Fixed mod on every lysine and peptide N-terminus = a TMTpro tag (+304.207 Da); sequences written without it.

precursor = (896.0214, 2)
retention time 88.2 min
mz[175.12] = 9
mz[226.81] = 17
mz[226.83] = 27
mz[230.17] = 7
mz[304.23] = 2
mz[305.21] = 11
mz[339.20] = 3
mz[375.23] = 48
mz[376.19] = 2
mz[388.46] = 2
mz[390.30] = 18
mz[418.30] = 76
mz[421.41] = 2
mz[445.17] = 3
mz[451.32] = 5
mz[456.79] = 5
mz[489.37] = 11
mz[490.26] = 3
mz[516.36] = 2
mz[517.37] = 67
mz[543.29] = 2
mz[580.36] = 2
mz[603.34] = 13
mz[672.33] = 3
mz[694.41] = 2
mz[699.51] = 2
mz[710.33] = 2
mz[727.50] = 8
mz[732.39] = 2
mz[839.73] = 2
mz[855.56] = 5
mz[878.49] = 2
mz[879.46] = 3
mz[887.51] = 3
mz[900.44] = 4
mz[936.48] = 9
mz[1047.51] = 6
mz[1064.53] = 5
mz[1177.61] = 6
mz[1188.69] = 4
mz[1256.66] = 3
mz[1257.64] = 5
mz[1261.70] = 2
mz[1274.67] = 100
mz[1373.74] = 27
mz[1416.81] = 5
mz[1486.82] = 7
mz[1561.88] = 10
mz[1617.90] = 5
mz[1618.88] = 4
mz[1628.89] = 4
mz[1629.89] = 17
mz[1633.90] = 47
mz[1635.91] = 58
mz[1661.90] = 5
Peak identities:
- 175.12: y1
- 305.21: whole tag
- 339.20: internal-PLQ
- 375.23: y3
- 390.30: a1
- 418.30: b1
- 489.37: a2
- 490.26: y4
- 517.37: b2
- 543.29: internal-PLQGF
- 603.34: y5
- 672.33: internal-PLQGFE
- 699.51: a4
- 727.50: b4
- 732.39: y6
- 855.56: b5
- 879.46: y7
- 887.51: parent-NH3^2
- 936.48: y8
- 1047.51: y9-NH3
- 1064.53: y9
- 1177.61: y10
- 1188.69: b8
- 1256.66: y11-H2O
- 1257.64: y11-NH3
- 1274.67: y11
- 1373.74: y12
- 1416.81: b10
- 1486.82: b11-NH3
Ranked matches:
* LVPLQGFELDSLR (0.99)
Modifications: only the fixed ones; Share of listed intensity explained: 66%; Cleavages seen: 11 of 12; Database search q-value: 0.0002; Measured neutral mass: 1790.028 Da

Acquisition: Proteins were proteolysed with trypsin. Mass spectrometer: Orbitrap Fusion Lumos.